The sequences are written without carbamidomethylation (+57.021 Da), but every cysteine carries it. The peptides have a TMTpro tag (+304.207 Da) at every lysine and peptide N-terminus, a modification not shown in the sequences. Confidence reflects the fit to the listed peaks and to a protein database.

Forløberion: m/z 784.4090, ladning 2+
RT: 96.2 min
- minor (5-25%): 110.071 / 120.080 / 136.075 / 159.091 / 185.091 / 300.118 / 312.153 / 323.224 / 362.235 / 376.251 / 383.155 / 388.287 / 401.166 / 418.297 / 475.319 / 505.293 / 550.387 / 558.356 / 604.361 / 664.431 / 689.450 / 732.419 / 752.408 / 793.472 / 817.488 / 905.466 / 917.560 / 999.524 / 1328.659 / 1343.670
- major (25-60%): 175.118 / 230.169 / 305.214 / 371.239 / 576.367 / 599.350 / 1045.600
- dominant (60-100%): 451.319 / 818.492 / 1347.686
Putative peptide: AEVWDLDM(+15.99)LR, near certain
Modified residues: oxidation on M8
Chemical formula: C63[13C]7H111N15[15N]2O21S
Precursor mass error: -0.1 ppm
Explained intensity: 33%
Bonds covered: 5 of 9
Source protein: Enhancer of mRNA-decapping protein 4 (Edc4, Q3UJB9)
Position in protein: 264-273
Taxon: Mus musculus
Neutral mass: 1566.803 Da
Fragment ions:
y1: 175.118
b1: 376.251
b2: 505.293
b3: 604.361
b5: 905.466
y3-CH4SO: 371.239
y5-CH4SO: 599.350
y8-CH4SO: 999.524
a3: 576.367
prec-CH4SO++: 752.408
immonium W: 159.091
intact tag: 305.214

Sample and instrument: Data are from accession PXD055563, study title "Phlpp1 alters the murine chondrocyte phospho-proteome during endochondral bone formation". Source species: Mus musculus. Sample conditions: material: chondrocytes; extract: total protein (unenriched); fraction: 10. The protein sample was treated with trypsin for digestion. Note that the instrument was Orbitrap Fusion Lumos.